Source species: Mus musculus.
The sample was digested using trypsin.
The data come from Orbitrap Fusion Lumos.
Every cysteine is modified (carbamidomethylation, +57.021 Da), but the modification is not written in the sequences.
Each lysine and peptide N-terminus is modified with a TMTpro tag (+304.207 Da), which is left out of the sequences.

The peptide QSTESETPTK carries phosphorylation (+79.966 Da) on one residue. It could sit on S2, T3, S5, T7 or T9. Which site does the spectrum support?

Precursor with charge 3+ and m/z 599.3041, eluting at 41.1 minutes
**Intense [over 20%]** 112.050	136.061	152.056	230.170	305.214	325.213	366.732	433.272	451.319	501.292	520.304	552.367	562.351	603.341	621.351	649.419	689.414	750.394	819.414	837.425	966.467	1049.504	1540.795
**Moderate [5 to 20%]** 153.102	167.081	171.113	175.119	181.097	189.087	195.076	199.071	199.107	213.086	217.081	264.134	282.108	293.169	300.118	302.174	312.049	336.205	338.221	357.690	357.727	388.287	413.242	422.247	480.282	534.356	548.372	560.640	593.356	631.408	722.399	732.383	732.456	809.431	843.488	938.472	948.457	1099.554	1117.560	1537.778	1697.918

The evidence from b5+ at 837.425 and b6+ at 966.467 fits T7 and not S5. T7 fits y3++ at 325.213, y2+ at 552.367 and y3+ at 649.419; the alternative, T9, fails to. What is seen for b3+ at 621.351, b4+ at 750.394 and b5+ at 837.425 fits T7 and does not fit T3. The modification is on T7: QSTESET(ph)PTK.

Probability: 0.99
Fragment annotation: internal PT-CO 171.11; internal PT-H2O 181.10; internal ST 189.09; internal ES-H2O 199.07; internal PT 199.11; internal ES 217.08; cleaved tag 305.21; y3++ 325.21; y4-H3PO4++ 366.73; b1+ 433.27; y1+ 451.32; b2+ 520.30; y2-H2O+ 534.36; y2+ 552.37; a3+ 593.36; b3-H2O+ 603.34; b3+ 621.35; y3-H2O+ 631.41; y3+ 649.42; a4+ 722.40; b4-H2O+ 732.38; y4-H3PO4+ 732.46; b4+ 750.39; a5+ 809.43; b5-H2O+ 819.41; b5+ 837.43; a6+ 938.47; b6-H2O+ 948.46; b6+ 966.47; b7-H3PO4+ 1049.50